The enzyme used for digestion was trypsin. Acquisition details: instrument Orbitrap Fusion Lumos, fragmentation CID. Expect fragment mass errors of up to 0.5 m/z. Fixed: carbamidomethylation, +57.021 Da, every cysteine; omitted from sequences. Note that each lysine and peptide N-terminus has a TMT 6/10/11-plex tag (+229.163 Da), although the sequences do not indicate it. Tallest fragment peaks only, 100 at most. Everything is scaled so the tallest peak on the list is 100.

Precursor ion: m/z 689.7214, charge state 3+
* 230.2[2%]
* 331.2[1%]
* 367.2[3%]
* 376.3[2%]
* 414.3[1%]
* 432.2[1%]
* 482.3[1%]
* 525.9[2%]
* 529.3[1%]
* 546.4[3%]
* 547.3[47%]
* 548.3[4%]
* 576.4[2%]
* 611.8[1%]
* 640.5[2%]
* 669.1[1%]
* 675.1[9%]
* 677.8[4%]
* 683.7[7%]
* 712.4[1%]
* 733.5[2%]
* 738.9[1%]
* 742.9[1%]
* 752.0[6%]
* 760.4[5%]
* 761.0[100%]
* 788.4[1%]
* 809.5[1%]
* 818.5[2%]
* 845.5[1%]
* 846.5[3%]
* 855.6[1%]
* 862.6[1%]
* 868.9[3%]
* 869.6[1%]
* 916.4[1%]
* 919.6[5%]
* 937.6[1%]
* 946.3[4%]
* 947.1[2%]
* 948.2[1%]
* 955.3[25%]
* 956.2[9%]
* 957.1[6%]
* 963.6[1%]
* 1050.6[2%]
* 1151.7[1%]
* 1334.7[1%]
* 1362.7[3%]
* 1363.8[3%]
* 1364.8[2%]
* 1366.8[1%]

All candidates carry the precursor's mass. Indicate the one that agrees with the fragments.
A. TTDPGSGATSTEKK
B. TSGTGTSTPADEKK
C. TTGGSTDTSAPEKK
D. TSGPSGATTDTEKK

TTDPGSGATSTEKK, choice A. Looking at matched b and y ions, we get 26 for A, 10 for B, 12 for C and 12 for D.

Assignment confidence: 99%
Fragment matches: 367.2 [y2^2 +KK], 1050.6 [y5 +STE], 525.9 [y5^2], 576.4 [y6^2 +T], 761.0 [y11^2], 818.5 [y12^2 +D], 868.9 [y13^2 +T], 547.3 [b3 +TTD], 1334.7 [b12], 846.5 [b13^2 +K], 675.1 [y9-18^2], 752.0 [y11-18^2], 760.4 [a6], 548.3 [b3+i]